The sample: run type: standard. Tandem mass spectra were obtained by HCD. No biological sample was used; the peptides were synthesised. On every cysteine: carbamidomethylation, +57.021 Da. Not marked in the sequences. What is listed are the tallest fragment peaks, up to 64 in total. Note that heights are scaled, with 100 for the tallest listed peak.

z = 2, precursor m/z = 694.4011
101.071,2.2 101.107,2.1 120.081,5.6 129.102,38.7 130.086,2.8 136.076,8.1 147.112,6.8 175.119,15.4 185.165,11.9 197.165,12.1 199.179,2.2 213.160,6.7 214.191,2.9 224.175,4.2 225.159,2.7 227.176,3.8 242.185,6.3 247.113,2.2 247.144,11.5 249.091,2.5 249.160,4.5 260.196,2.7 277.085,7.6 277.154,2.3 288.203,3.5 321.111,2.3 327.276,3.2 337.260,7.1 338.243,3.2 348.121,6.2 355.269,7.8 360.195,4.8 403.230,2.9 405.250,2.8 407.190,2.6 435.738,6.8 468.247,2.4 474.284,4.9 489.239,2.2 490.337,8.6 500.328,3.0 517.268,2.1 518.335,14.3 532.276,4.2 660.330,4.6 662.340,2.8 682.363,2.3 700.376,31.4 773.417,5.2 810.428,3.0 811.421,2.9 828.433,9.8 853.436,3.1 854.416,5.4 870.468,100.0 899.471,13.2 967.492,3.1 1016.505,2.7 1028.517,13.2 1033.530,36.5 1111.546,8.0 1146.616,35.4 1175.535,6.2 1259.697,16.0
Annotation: y1 +R 175.119, y3 +VE 403.230, y4 +E 532.276, y5 +Q 660.330, y6 +L 773.417, y7 +P 870.468, y7 2+ 435.738, y8 +Y 1033.530, y8 2+ 517.268, y9 +L 1146.616, y10 +L 1259.697, b2 +KL 242.185, b3 +L 355.269, b4 +Y 518.335, y7-NH3 853.436, y8-NH3 1016.505, b2-H2O 224.175, b2-NH3 225.159, b3-H2O 337.260, b3-NH3 338.243, b4-H2O 500.328, a1 101.107, a2 214.191, a3 327.276, a4 490.337, int(LL-CO) 199.179, int(LL) 227.176, int(LY-CO) 249.160, int(LY) 277.154, int(PLQE) 468.247, Imm-Q 101.071, Imm-Y 136.076
Possible peptides:
1. KLLYPLQEVER	99%
Mods: none
Chemical formula: C64H106N16O18
Precursor mass error: +0.4 ppm
Measured neutral mass: 1386.788 Da